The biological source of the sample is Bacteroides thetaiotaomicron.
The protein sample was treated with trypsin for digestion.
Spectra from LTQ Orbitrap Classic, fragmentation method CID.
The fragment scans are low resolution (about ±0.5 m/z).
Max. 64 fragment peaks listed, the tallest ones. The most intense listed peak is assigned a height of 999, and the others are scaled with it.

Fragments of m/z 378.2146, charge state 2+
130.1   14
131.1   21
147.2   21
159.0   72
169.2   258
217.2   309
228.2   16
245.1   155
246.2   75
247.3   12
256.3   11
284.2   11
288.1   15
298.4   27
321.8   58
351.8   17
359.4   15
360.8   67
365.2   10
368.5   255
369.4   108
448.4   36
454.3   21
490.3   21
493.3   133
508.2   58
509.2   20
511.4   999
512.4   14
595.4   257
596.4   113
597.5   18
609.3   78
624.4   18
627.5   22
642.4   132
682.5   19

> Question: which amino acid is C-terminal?
Lysine (K)

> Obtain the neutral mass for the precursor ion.
Evaluating 2 × (m/z − 1.00728) gives 754.415 Da.

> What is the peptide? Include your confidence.
LMGGLHK (very strong, 99%)

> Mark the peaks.
147.2: y1; 511.4: y5; 642.4: y6; 321.8: y6^2; 245.1: b2; 609.3: b6; 493.3: y5-H2O; 217.2: a2; 512.4: y5 iso1

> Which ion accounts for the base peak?
The annotation at m/z 511.4 is y5, which stands for the last 5 residues (GGLHK), charge 1+.